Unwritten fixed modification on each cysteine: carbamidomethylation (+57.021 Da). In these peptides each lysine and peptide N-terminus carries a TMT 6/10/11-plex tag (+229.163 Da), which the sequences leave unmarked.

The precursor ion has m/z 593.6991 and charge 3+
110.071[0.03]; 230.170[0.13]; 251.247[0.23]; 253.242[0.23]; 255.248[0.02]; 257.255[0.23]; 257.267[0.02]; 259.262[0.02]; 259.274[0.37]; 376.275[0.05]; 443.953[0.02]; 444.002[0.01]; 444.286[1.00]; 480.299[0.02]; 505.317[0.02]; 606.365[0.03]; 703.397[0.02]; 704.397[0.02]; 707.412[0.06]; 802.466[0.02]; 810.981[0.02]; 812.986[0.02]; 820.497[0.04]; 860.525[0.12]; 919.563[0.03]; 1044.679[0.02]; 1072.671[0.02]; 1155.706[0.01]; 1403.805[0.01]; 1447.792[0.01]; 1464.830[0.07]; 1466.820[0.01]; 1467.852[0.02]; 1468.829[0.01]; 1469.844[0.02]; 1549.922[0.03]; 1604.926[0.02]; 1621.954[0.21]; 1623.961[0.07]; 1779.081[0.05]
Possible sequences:
#1 GTKDVLTTEK - high
Molecular formula: C70[13C]12H142N15[15N]3O24
Intensity explained: 18%
Bonds covered: 6 of 9
Protein match: PNPLA domain-containing protein (MGAL_10B089083, A0A8B6FL44)
Observed mass: 1778.075 Da
Ions assigned: 230.170: tag ion | 860.525: b4 | 707.412: y4 | 1779.081: prec | 376.275: y1 | 820.497: y5 | 606.365: y3 | 919.563: y6 | 505.317: y2 | 1044.679: a6 | 1072.671: b6 | 480.299: b5²⁺ | 1403.805: b9 | 1155.706: b7-H2O

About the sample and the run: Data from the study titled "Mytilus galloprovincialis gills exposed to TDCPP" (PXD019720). The biological material was derived from Mytilus galloprovincialis. Conditions of this sample: run type: fraction series; material: gills; mixed conditions: control, solvent control (acetone) and TDCPP 10 µg/L at 7 and 28 days; extract: high pH reversed-phase peptide fraction; fraction: fraction 5. The digestion used trypsin. For these measurements the instrument was LTQ Orbitrap Elite.